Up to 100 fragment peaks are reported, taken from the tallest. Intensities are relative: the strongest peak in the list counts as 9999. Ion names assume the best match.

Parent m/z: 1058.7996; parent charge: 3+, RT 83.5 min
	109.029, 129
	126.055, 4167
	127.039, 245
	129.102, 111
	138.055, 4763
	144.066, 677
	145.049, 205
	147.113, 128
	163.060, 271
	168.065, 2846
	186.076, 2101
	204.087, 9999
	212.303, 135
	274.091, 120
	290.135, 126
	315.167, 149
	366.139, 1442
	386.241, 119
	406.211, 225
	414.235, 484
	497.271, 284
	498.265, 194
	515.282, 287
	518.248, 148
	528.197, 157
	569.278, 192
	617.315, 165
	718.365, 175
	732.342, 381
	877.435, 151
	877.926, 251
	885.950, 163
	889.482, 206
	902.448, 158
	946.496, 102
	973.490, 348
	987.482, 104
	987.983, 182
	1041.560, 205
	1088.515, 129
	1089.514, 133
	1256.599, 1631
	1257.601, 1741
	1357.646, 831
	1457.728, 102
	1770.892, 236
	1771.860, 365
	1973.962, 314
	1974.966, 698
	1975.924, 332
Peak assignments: 147.113: y1 +K, 406.211: y3 +C[Carbamidomethyl]V, 569.278: y4 +Y, 732.342: y5 +Y, 902.448: y7 +GI, 973.490: y8 +A, 1088.515: y9 +D, 1256.599: y11 +PA, 1357.646: y12 +T, 315.167: b3 +ISN, 414.235: b4 +V, 515.282: b5 +T, 129.102: y1-H2O, 497.271: b5-H2O, 386.241: a4, 138.055: HexNAc fragment, 144.066: HexNAc fragment, 168.065: HexNAc-2H2O, 186.076: HexNAc-H2O, 204.087: HexNAc, 366.139: HexHexNAc, 528.197: Hex2HexNAc, 885.950: Y0^2, 987.482: Y1^2, 1770.892: Y0, 1973.962: Y1, 987.983: Y1^2+i, 1089.514: y9+i, 1257.601: y11+i, 1974.966: Y1+i
Peptide candidates: {"ISNVTPADAGIYYC[Carbamidomethyl]VK with an N-glycan of about 1404 Da, composition not settled": 0.90}
Observed mass: 3173.377 Da

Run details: Sample source (organism): Mus musculus. Conditions of this sample: genotype: wild type; material: forebrain; extract: integral membrane fraction (carbonate-extracted); time: adult. Digestion was done with trypsin.